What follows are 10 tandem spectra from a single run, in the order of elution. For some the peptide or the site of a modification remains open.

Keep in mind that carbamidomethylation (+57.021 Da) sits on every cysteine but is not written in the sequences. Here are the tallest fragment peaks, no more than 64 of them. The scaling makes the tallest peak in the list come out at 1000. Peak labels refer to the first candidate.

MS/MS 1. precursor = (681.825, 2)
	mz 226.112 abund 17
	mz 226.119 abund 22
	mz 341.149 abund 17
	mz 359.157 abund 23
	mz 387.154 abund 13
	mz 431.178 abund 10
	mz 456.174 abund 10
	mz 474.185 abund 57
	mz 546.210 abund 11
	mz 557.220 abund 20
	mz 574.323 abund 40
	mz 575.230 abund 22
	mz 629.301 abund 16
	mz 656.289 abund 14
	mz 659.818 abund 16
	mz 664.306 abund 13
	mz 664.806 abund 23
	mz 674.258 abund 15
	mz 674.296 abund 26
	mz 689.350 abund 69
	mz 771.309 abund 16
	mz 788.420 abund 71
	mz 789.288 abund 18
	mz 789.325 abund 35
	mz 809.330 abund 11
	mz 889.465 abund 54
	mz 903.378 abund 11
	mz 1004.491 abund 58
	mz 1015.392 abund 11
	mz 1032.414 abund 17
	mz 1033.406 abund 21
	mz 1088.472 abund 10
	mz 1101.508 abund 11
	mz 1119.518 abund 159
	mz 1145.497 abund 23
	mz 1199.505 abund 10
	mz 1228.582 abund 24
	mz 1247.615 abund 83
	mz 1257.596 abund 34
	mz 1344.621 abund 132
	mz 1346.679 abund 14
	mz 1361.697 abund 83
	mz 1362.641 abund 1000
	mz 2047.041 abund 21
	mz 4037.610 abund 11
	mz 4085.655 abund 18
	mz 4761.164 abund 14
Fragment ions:
788.42: y7
889.47: y8
1004.49: y9
1119.52: y10
1247.62: y11
359.16: b3
474.19: b4
575.23: b5
1145.50: b10
1101.51: y10-H2O
226.12: b2-H2O
341.15: b3-H2O
456.17: b4-H2O
557.22: b5-H2O
1199.51: b11-NH3
1362.64: parent
Possible identities:
1. DKDDTIDNEVAK (secure)
Modified residues: none | Intensity explained: 68%

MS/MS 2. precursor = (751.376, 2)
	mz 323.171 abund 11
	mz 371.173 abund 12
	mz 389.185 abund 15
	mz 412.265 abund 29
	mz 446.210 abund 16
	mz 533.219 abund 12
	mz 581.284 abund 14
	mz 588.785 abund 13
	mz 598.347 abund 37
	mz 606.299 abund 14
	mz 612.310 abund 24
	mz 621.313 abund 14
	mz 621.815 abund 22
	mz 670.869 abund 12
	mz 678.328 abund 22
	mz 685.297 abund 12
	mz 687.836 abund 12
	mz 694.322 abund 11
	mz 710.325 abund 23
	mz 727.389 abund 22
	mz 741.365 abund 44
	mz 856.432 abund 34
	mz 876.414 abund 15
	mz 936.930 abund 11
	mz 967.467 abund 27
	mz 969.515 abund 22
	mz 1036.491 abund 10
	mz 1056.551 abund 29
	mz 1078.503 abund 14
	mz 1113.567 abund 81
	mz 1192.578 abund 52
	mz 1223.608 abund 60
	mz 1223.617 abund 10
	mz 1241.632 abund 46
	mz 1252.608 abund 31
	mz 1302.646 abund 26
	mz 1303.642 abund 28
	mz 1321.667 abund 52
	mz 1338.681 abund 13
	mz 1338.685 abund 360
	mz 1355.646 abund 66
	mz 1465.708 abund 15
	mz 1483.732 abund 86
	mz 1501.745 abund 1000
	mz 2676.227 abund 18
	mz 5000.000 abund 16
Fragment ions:
412.27: y3
598.35: y4
727.39: y5
856.43: y6
969.52: y7
1056.55: y8
1113.57: y9
1241.63: y10
621.31: y10++
1338.68: y11
389.19: b3
446.21: b4
1355.65: b11
678.33: b11++
1223.62: y10-H2O
612.31: y10-H2O++
1321.67: y11-NH3
371.17: b3-H2O
1501.75: parent
581.28: int(EWHK)
621.82: y10++ isotope
Possible identities:
1. YPQGSIEEWHKK (secure)
Modified residues: none | Intensity explained: 63%

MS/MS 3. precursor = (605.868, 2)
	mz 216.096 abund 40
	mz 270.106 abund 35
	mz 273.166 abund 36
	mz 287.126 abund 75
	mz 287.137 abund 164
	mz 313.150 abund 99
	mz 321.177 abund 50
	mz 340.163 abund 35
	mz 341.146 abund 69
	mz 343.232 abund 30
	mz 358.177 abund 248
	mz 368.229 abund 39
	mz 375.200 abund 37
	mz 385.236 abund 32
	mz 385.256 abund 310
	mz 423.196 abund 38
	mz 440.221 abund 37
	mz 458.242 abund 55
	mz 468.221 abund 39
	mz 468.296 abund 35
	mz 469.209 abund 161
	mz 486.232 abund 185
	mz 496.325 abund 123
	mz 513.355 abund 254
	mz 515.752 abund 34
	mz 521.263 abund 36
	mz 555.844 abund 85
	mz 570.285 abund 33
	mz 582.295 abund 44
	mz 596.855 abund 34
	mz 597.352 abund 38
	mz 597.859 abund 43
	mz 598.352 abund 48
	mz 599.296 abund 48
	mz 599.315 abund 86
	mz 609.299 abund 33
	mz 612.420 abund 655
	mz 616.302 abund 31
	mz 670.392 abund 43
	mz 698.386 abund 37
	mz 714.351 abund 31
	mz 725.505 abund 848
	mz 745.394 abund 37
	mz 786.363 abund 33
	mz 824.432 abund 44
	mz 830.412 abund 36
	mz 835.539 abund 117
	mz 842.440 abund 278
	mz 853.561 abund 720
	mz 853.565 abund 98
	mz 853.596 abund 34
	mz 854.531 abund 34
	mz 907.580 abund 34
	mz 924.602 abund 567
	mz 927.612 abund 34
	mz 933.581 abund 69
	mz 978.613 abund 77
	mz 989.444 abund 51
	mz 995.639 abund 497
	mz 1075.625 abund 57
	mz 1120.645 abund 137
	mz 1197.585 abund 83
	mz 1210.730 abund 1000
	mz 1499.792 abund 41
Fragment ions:
385.26: y3
513.36: y4
612.42: y5
725.51: y6
853.56: y7
924.60: y8
995.64: y9
216.10: b2
287.14: b3
358.18: b4
486.23: b5
599.32: b6
698.39: b7
368.23: y3-NH3
496.33: y4-NH3
907.58: y8-NH3
978.61: y9-NH3
270.11: b3-NH3
340.16: b4-H2O
341.15: b4-NH3
468.22: b5-H2O
469.21: b5-NH3
582.30: b6-NH3
670.39: a7
596.86: parent-H2O++
597.35: parent-NH3++
1210.73: parent
597.86: parent-NH3++ isotope
Possible identities:
1. TNAAQIVKPIR (secure)
Modified residues: none | Intensity explained: 75%

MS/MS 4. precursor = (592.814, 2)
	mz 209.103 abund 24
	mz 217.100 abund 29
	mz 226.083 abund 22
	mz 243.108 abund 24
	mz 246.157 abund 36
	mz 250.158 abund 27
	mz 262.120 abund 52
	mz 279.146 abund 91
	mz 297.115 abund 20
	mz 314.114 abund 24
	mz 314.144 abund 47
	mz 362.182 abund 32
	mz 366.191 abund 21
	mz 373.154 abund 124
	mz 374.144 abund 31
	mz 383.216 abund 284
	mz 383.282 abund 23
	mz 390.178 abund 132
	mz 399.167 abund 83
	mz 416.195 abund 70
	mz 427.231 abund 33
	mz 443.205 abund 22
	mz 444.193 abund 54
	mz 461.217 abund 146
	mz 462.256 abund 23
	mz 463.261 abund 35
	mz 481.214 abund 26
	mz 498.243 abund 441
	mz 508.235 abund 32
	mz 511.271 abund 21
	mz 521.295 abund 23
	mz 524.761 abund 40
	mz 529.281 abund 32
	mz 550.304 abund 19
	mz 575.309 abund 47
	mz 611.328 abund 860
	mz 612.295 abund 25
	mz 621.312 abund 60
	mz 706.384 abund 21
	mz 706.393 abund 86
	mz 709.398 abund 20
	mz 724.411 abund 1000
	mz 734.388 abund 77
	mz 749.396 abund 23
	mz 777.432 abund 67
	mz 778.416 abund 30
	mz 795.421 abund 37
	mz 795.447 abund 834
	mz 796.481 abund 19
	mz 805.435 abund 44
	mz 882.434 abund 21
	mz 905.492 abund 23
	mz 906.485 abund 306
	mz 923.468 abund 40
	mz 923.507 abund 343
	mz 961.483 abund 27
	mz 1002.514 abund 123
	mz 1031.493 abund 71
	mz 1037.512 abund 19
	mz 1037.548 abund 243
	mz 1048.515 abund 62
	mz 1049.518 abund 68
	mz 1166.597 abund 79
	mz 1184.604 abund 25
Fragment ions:
246.16: y2
383.22: y3
498.24: y4
611.33: y5
724.41: y6
795.45: y7
923.51: y8
462.26: y8++
1037.55: y9
262.12: b2
390.18: b3
461.22: b4
366.19: y3-NH3
481.21: y4-NH3
706.39: y6-H2O
777.43: y7-H2O
778.42: y7-NH3
905.49: y8-H2O
906.49: y8-NH3
373.15: b3-NH3
443.21: b4-H2O
444.19: b4-NH3
362.18: a3
209.10: int(HA)
243.11: int(NQ)
314.14: int(NQA)
427.23: int(NQAL)
Possible identities:
1. FNQALIDHAR (secure)
Modified residues: none | Intensity explained: 78%

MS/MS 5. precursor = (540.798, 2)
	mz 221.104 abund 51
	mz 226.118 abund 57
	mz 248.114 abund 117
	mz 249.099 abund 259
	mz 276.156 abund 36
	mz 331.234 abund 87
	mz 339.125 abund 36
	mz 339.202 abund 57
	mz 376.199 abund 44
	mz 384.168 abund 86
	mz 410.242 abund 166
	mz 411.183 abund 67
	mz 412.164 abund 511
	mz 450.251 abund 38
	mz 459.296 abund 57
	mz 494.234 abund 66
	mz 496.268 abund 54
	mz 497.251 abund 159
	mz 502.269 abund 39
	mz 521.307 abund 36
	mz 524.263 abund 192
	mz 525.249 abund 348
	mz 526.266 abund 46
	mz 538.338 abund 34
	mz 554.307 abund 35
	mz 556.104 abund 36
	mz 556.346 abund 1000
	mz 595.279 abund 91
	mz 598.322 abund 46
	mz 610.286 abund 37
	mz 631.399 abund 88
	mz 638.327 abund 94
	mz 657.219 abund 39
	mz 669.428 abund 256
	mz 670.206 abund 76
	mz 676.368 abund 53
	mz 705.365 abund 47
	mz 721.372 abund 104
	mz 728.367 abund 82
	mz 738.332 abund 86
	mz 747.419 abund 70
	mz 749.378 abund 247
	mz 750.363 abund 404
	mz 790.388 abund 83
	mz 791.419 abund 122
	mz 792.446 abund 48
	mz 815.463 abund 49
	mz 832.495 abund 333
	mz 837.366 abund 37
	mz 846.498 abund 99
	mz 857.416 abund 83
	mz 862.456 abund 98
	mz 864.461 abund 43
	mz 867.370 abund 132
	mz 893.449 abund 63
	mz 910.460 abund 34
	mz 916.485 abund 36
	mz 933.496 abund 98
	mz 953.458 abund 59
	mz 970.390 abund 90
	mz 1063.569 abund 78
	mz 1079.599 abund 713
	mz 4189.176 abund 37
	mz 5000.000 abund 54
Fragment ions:
331.23: y3
459.30: y4
556.35: y5
669.43: y6
832.50: y7
249.10: b2
412.16: b3
525.25: b4
750.36: b6
815.46: y7-NH3
916.49: b8-H2O
221.10: a2
384.17: a3
497.25: a4
226.12: int(PQ)
339.20: int(LPQ)
410.24: int(PQLA)
502.27: int(YLPQ)
Possible identities:
1. (-17.03)-QHYLPQLAK (secure)
Modified residues: cyclisation to pyroglutamate on the N-terminus | Intensity explained: 50% | Source protein: Short/branched chain specific acyl-CoA dehydrogenase, mitochondrial (EDS130_LOCUS19562, A0A814NEY7)

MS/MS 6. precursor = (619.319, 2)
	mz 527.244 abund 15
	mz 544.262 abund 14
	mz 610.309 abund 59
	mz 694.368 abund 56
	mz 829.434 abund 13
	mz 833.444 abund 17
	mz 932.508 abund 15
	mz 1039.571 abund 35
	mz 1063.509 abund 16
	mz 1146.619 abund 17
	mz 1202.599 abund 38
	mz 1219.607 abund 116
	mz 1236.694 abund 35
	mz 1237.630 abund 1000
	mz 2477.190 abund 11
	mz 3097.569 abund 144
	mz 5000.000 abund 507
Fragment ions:
694.37: y5
544.26: b4
1063.51: b8
833.44: y6-NH3
932.51: y7-NH3
527.24: b4-NH3
610.31: parent-H2O++
1237.63: parent
Possible identities:
1. QCVRPFFQR (probable)
Modified residues: only the fixed ones | Intensity explained: 57%

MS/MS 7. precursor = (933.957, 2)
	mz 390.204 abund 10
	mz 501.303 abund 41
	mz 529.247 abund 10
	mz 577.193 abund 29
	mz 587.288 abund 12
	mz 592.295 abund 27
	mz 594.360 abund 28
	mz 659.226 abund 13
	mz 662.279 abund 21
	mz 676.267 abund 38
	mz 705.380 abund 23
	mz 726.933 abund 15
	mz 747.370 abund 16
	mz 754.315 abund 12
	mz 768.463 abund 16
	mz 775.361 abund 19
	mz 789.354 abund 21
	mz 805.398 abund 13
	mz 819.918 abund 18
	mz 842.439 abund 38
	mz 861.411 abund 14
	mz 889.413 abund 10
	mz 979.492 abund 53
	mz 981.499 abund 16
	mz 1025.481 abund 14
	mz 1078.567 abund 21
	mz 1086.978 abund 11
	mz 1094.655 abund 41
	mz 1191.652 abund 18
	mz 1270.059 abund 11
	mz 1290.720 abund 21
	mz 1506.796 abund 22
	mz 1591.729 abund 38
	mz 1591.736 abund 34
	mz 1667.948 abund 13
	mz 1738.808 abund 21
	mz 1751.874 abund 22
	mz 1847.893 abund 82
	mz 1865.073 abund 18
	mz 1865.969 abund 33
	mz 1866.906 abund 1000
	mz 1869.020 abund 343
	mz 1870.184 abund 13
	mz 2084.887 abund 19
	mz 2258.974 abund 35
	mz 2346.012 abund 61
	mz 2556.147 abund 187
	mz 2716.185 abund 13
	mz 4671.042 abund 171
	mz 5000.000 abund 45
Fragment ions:
390.20: y3
592.30: y5
705.38: y6
842.44: y7
979.49: y8
1078.57: y9
1191.65: y10
1290.72: y11
1506.80: y13
1751.87: y15
577.19: b5
676.27: b6
789.35: b7
1025.48: b9
1866.91: parent
Possible identities:
1. DNMTDVIVHHLTTDQK (probable)
Modified residues: none | Intensity explained: 48%

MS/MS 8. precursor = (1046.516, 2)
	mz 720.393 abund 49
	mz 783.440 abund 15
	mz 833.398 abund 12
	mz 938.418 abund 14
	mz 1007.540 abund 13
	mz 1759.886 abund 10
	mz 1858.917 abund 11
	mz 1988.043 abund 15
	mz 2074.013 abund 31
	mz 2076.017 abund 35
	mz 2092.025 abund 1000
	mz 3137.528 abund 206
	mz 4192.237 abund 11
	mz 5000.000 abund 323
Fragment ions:
720.39: y6
1007.54: y9
938.42: b7
2092.03: parent
Possible identities:
1. SFYQFQHFSSIPALYEK (uncertain)

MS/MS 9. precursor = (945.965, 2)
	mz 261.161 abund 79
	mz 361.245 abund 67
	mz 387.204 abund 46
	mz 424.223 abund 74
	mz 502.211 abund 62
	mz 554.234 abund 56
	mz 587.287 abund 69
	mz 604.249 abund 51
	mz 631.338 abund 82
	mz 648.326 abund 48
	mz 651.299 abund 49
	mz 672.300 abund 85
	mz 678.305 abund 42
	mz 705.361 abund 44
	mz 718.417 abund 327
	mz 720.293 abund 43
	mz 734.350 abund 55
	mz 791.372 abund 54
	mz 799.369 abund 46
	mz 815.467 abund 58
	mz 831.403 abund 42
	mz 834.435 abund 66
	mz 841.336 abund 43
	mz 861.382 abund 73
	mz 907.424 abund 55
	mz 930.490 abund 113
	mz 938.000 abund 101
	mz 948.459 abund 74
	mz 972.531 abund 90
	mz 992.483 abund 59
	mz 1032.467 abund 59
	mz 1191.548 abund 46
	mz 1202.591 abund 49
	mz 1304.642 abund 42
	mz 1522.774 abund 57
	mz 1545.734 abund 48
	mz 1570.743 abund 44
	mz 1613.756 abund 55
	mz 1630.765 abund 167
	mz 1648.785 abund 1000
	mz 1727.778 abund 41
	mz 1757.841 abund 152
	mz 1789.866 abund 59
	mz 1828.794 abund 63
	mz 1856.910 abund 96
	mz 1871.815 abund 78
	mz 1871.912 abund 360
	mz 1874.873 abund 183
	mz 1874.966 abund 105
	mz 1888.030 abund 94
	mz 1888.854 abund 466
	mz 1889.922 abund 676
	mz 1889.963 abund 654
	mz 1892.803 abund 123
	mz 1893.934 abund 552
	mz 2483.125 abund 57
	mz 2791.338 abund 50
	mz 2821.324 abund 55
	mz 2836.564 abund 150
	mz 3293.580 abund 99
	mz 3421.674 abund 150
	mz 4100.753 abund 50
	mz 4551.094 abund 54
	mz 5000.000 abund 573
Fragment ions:
361.25: y3
718.42: y6
1191.55: y10
1304.64: y11
734.35: y12++
1630.77: y13
261.16: b2
424.22: b3
587.29: b4
1613.76: y13-NH3
1727.78: b14-NH3
Possible identities:
1. IFYYIDDQDPPYLTK (probable)
Modified residues: none | Intensity explained: 12%

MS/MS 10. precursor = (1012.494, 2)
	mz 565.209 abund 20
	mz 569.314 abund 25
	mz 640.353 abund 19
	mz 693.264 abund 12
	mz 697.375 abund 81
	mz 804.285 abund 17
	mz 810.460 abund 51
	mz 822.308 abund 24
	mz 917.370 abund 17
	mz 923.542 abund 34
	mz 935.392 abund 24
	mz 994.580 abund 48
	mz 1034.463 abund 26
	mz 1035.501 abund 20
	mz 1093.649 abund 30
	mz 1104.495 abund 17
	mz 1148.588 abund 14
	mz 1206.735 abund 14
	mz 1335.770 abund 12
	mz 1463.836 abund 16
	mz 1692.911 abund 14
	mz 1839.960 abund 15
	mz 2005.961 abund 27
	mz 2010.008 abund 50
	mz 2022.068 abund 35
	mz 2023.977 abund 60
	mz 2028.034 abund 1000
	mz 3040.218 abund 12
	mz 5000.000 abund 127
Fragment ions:
1035.50: y9
1148.59: y10
1104.50: b9
2023.98: parent
Possible identities:
1. QMCETLLLDDPIDYGLK (uncertain)

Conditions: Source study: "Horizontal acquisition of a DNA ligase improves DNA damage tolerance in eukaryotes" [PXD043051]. The sample is from Adineta vaga. Cleavage enzyme: trypsin. The instrument used was timsTOF Pro.